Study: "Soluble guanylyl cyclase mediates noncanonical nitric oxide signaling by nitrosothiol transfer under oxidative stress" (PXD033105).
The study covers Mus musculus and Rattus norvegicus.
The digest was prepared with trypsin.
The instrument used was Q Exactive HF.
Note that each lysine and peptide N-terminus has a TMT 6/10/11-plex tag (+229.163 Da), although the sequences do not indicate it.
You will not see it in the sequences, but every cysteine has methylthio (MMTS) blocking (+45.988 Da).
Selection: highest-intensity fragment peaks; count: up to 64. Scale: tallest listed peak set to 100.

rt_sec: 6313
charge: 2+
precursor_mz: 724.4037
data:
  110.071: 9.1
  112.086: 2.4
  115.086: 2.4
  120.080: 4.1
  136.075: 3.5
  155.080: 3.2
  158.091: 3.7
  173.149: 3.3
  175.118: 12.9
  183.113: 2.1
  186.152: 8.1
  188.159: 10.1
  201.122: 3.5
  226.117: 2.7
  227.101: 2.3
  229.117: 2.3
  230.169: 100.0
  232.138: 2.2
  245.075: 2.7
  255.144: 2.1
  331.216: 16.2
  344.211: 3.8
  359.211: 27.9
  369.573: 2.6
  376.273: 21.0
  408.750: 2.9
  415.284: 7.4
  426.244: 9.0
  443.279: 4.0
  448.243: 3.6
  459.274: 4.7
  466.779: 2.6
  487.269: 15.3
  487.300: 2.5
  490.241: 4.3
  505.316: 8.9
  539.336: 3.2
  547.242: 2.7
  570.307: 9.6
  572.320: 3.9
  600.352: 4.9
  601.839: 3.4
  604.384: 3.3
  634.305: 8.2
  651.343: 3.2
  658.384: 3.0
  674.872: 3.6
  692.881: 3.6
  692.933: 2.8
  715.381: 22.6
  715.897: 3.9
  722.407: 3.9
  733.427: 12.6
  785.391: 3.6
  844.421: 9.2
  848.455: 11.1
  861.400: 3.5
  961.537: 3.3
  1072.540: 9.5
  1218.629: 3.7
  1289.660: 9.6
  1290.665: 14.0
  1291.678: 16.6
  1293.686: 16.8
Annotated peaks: 376.273 -> y1; 505.316 -> y2; 604.384 -> y3; 733.427 -> y4; 848.455 -> y5; 961.537 -> y6; 359.211 -> b1; 487.269 -> b2; 600.352 -> b3; 715.381 -> b4; 844.421 -> b5; 1072.540 -> b7; 487.300 -> y2-H2O; 331.216 -> a1; 459.274 -> a2; 715.897 -> precursor-NH3 2+; 230.169 -> intact tag
Candidates, best first:
1. EQLDEVEK, probability 99%
Chemical formula: C57[13C]8H108N12[15N]2O22 | Mass error: -3.0 ppm | Matched intensity: 53% | Cleavages seen: 7 of 7 | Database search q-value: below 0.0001 | Species: Rattus norvegicus | Stretches of unproven order: none